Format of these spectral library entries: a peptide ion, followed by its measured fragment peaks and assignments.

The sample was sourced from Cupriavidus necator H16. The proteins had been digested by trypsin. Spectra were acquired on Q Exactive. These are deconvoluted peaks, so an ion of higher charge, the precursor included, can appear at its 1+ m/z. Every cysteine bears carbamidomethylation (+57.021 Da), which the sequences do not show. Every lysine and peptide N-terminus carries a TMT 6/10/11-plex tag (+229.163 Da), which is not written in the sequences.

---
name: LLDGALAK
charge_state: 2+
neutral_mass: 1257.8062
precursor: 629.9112
mz: [101.072, 102.056, 104.054, 110.072, 112.088, 120.082, 136.077, 141.103, 143.119, 144.082, 155.082, 155.127, 158.094, 159.093, 159.114, 167.094, 168.078, 169.099, 173.151, 175.120, 183.150, 184.109, 186.154, 197.129, 228.115, 229.156, 230.172, 260.144, 260.162, 273.214, 288.139, 288.157, 288.205, 301.210, 315.261, 343.256, 352.254, 376.278, 386.262, 398.261, 414.294, 433.300, 447.315, 456.341, 463.311, 471.316, 560.399, 571.368, 688.459, 699.426, 803.486, 812.510, 860.510, 883.545, 916.569, 1001.633, 1029.642, 1087.653, 1102.637, 1103.685, 1104.622, 1105.593, 1258.811, 1269.759]
height: [6, 5, 3, 14, 4, 20, 22, 3, 9, 3, 3, 3, 4, 8, 4, 4, 3, 4, 12, 18, 3, 4, 9, 3, 6, 11, 100, 5, 5, 6, 4, 6, 11, 8, 17, 25, 4, 35, 6, 7, 4, 4, 15, 9, 5, 4, 8, 23, 21, 10, 8, 7, 3, 4, 10, 4, 3, 5, 4, 27, 7, 5, 91, 3]
assignment: [null, null, null, null, null, null, null, null, null, null, null, null, null, null, null, null, null, null, null, null, null, null, null, null, null, null, "whole tag", null, null, null, null, null, null, null, "a1", "b1", null, "y1", null, null, null, null, "y2", "b2", null, null, "y3", "b3", "y5", "b5", "y6", "b6", null, "b7", "y7", null, null, null, null, null, null, null, "prec", null]
Est. probability: 0.98